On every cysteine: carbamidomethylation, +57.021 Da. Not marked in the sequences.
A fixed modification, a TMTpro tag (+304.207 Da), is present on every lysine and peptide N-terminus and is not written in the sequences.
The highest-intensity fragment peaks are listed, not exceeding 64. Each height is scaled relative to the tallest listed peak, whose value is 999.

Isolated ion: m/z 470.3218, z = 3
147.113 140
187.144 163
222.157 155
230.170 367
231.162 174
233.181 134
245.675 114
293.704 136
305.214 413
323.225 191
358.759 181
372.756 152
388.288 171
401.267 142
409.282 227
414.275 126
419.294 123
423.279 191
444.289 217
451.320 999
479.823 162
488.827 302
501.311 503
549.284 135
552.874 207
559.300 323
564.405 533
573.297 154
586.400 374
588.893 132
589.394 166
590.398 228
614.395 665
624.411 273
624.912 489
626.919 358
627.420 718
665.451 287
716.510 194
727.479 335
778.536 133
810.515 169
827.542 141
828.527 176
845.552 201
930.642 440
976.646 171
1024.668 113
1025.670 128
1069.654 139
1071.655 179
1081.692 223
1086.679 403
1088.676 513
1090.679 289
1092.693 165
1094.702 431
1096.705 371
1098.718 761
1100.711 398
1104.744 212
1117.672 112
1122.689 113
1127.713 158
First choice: RGILTLK
Est. probability: 0.99
Molecular formula: C52[13C]14H119N13[15N]4O15
Monoisotopic mass: 1407.9423 Da
Error: +0.9 ppm
Intensity explained: 30%
Observed mass: 1407.944 Da
Peaks accounted for:
147.113 140 unknown
187.144 163 unknown
222.157 155 unknown
230.170 367 unknown
231.162 174 b1^2
233.181 134 unknown
245.675 114 unknown
293.704 136 unknown
305.214 413 tag ion
323.225 191 unknown
358.759 181 unknown
372.756 152 b4^2
388.288 171 unknown
401.267 142 unknown
409.282 227 unknown
414.275 126 b5-H2O^2
419.294 123 unknown
423.279 191 b5^2
444.289 217 unknown
451.320 999 y1
479.823 162 b6^2
488.827 302 unknown
501.311 503 b2-NH3
549.284 135 unknown
552.874 207 unknown
559.300 323 unknown
564.405 533 y2
573.297 154 unknown
586.400 374 unknown
588.893 132 unknown
589.394 166 unknown
590.398 228 unknown
614.395 665 b3-NH3
624.411 273 unknown
624.912 489 unknown
626.919 358 unknown
627.420 718 unknown
665.451 287 y3
716.510 194 unknown
727.479 335 b4-NH3
778.536 133 y4
810.515 169 unknown
827.542 141 b5-H2O
828.527 176 b5-NH3
845.552 201 b5
930.642 440 unknown
976.646 171 unknown
1024.668 113 unknown
1025.670 128 unknown
1069.654 139 unknown
1071.655 179 unknown
1081.692 223 unknown
1086.679 403 unknown
1088.676 513 unknown
1090.679 289 unknown
1092.693 165 unknown
1094.702 431 unknown
1096.705 371 unknown
1098.718 761 unknown
1100.711 398 unknown
1104.744 212 unknown
1117.672 112 unknown
1122.689 113 unknown
1127.713 158 unknown

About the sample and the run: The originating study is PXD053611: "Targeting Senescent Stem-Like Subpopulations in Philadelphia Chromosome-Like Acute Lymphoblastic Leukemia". The sample was taken from Mus musculus. Sample conditions: run type: fraction series; material: leukemia cells from xenograft; health: CRLF2-rearranged Ph-like B-cell acute lymphoblastic leukemia; treatment: ruxolitinib in vivo; extract: TiO2 phosphopeptide enrichment; mixed channels: ruxolitinib 0, 3, 7, 28, 56 days in two xenograft models; fraction: 13. Digested with trypsin. Tandem mass spectra were obtained on Q Exactive HF by means of HCD fragmentation.